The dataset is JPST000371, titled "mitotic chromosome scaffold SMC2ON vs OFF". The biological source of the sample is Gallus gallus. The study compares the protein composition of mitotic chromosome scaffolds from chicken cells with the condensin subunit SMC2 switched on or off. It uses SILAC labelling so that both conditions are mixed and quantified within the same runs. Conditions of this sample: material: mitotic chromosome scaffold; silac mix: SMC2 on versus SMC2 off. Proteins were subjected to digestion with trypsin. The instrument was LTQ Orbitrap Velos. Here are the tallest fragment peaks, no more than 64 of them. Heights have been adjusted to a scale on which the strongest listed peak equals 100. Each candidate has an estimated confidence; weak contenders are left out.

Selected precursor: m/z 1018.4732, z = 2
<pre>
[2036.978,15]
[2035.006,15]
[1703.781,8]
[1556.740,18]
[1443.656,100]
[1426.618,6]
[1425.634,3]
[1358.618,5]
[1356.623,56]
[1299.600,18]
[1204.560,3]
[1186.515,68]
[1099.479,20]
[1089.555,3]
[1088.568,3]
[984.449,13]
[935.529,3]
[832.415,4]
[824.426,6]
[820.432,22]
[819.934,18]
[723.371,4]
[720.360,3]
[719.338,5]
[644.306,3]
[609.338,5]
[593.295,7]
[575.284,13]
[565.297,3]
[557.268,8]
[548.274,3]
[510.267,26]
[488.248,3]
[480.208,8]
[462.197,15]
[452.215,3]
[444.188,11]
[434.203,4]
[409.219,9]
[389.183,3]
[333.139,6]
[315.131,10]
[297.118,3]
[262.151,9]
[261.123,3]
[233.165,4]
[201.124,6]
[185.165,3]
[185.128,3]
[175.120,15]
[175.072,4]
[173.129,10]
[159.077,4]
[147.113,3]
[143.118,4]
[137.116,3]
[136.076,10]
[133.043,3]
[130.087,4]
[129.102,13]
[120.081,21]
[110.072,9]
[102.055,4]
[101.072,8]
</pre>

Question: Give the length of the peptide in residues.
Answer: Residues: 19.

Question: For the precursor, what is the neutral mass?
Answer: (m/z − 1.00728) × 2 = 2034.932 Da.

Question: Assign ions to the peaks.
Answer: y1 +R (175.120), y2 +S (262.151), y3 +F (409.219), y4 +T (510.267), y5 +V (609.338), y6 +N (723.371), y7 +T (824.426), y8 +C[+57.0215] (984.449), y9 +D (1099.479), y10 +S (1186.515), y11 +L (1299.600), y12 +G (1356.623), y13 +S (1443.656), y14 +L (1556.740), b2 +SS (175.072), b4 +GT (333.139), b5 +F (480.208), b6 +L (593.295), y13-H2O (1425.634), y13-NH3 (1426.618), b4-H2O (315.131), b5-H2O (462.197), b6-H2O (575.284), b8-H2O (719.338), b9-H2O (832.415), a5 (452.215), a6 (565.297), int(GT) (159.077), int(LS-CO) (173.129), int(LS) (201.124), imm. F (120.081), imm. C(cam) (133.043)

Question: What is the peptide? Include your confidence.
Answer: SSGTFLSGLSDC[+57.0215]TNVTFSR [99%]

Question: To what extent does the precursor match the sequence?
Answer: +0.1 ppm, based on a calculated m/z of 1018.4731.

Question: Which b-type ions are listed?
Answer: b2, b4, b5 and b6.

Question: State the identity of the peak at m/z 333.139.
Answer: For m/z 333.139, the assignment is b4: the first 4 residues (SSGT), charge 1+.

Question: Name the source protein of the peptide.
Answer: RRP12-like protein (RRP12, Q5ZKD5), residues 93 to 111.